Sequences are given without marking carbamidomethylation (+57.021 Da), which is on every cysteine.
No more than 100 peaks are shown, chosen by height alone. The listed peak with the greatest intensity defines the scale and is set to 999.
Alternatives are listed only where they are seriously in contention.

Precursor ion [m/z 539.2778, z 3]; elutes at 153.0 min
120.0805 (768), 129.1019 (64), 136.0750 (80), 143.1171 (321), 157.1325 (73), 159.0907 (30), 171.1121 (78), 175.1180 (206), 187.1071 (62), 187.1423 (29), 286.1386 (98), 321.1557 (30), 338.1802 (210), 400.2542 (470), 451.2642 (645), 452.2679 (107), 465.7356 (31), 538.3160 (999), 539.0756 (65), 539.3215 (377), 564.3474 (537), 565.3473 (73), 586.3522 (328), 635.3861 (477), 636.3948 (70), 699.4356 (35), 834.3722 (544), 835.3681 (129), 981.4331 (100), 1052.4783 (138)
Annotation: 175.1180 y1, 338.1802 y2, 451.2642 y3, 564.3474 y4, 635.3861 y5, 834.3722 b7, 981.4331 b8, 1052.4783 b9, 321.1557 y2-NH3, 120.0805 imm(F), 136.0750 imm(Y), 452.2679 y3 isotope, 565.3473 y4 isotope, 636.3948 y5 isotope, 835.3681 b7 isotope
Plausible peptides:
#1 TNRPYSDFAILYR	near certain, 99%
Elemental formula: C74H110N20O21
Theoretical neutral mass: 1614.8154 Da
Error: -2.4 ppm
Matched intensity: 57%
Cleavages seen: 6 of 12
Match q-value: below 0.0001
Precursor neutral mass: 1614.812 Da
Residues whose order the peaks leave open: T1-D7

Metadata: Material from Pseudomonas putida KT2440 was analysed. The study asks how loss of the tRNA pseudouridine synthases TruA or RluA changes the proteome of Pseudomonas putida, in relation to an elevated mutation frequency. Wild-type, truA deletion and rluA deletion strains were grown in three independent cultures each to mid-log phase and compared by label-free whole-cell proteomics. Conditions of this sample: strain: PaW85 (KT2440 isogenic); material: whole cells; genotype: rluA deletion; medium: M9 glucose + casamino acids; time: mid-log phase. Enzymatic digestion was performed using trypsin. Instrument used: LTQ Orbitrap XL.